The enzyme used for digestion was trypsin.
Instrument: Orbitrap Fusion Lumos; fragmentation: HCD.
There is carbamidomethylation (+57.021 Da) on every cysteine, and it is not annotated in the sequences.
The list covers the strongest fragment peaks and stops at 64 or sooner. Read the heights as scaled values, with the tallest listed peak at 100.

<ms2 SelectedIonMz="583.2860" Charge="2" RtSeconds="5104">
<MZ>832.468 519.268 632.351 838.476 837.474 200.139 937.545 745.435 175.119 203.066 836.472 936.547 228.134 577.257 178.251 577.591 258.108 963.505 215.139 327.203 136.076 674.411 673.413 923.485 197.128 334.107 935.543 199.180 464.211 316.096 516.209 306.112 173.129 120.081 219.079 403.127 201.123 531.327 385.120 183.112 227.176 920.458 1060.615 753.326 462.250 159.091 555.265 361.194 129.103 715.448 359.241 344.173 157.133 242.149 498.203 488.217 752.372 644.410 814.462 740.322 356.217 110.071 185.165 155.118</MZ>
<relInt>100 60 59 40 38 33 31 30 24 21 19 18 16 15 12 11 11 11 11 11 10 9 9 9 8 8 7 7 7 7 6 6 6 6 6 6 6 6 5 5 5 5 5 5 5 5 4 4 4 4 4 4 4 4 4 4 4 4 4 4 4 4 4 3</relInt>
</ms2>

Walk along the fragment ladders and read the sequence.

The precursor at m/z 583.2860, charge 2+, has a neutral mass of 1164.557 Da.

y series, reading in from the C-terminus, initial value water plus a proton (19.018):
y1 175.119: +156.101 = R
y2 361.194: +186.075 = W
y3 462.250: +101.056 = T
y4 519.268: +57.018 = G
y5 632.351: +113.083 = L/I
y6 745.435: +113.084 = L/I
y7 832.468: +87.033 = S
y8 963.505: +131.037 = M
How far from the last y ion to MH+? 202.06 = a gap that fits A + M, or D + S (order open)

b series read N-terminus first; origin at a proton (1.007):
b2 203.066: +202.059 = a gap that fits A + M, or D + S (order open)
b3 334.107: +131.041 = M

What the steps support is <gap 202.059>MSLLGTWR; they leave the rest open. Each L may be isoleucine.

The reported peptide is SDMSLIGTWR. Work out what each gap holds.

Gap 202.059 -> SD (202.059)
Whole peptide: calculated 1164.560 Da, measured 1164.557.

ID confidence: 99%
Fragment matches:
* 159.091 = imm. W
* 173.129 = int. SL-CO
* 175.119 = y1+
* 183.112 = int. SL-H2O
* 199.180 = int. LI-CO
* 201.123 = int. SL
* 203.066 = b2+
* 219.079 = int. MS
* 227.176 = int. LI
* 306.112 = a3+
* 316.096 = b3-H2O+
* 334.107 = b3+
* 344.173 = y2-NH3+
* 361.194 = y2+
* 403.127 = b4-H2O+
* 462.250 = y3+
* 516.209 = b5-H2O+
* 519.268 = y4+
* 632.351 = y5+
* 745.435 = y6+
* 814.462 = y7-H2O+
* 832.468 = y7+
* 963.505 = y8+
Probably co-isolated: IMHLQEPALALTALAR, 3+, precursor 583.34. Ions: y3+ 359.241, y5+ 531.327, y6+ 644.410, y7+ 715.448, b6+ 752.372